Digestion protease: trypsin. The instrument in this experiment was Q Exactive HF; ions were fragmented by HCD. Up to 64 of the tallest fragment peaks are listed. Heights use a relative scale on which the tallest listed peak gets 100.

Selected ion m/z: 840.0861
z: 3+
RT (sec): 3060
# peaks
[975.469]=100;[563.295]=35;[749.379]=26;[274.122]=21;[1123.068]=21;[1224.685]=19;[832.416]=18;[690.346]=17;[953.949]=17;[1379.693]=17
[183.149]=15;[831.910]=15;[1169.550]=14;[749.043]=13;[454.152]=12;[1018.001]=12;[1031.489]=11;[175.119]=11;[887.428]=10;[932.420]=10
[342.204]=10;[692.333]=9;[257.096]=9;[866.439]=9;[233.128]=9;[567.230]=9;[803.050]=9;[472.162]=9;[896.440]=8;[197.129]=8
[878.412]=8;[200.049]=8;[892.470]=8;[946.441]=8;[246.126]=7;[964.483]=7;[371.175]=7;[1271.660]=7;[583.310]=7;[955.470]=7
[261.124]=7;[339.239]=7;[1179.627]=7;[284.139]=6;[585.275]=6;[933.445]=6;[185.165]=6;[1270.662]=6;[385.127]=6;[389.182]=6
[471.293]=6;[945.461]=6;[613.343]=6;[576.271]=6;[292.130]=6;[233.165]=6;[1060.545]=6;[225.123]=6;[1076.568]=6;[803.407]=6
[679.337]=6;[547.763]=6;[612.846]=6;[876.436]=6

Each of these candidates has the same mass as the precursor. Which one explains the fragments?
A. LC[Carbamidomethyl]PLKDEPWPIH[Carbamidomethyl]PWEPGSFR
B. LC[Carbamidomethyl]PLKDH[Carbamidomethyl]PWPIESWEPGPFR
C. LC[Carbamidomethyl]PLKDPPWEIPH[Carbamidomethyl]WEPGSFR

Answer: A

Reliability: probable
Marked peaks: 175.12 (y1), 246.13 (a2), 274.12 (b2), 284.14 (internal PW), 292.13 (internal GSF), 339.24 (internal PLK), 371.18 (b3), 389.18 (internal PGSF), 563.30 (y5), 576.27 (y9-18^2), 583.31 (internal PLKDE), 585.28 (y9^2), 690.35 (y11^2), 692.33 (y6), 749.04 (y18^3), 749.38 (y18^3 iso1), 831.91 (y13^2), 832.42 (y13^2 iso1), 878.41 (y7), 887.43 (y14-18^2), 896.44 (y14^2), 953.95 (y15^2), 975.47 (y8), 1018.00 (y16^2), 1123.07 (y18^2), 1169.55 (y9), 1379.69 (y11)